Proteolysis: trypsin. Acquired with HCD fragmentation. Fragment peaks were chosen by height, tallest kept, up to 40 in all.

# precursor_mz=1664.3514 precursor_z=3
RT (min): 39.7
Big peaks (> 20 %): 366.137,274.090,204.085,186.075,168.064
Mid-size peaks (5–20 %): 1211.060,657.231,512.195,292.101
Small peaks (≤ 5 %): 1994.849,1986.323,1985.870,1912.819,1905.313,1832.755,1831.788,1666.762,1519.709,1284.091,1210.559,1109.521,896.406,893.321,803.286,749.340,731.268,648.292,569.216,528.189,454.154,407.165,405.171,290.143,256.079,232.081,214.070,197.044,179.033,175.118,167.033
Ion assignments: none
What it could be: unknown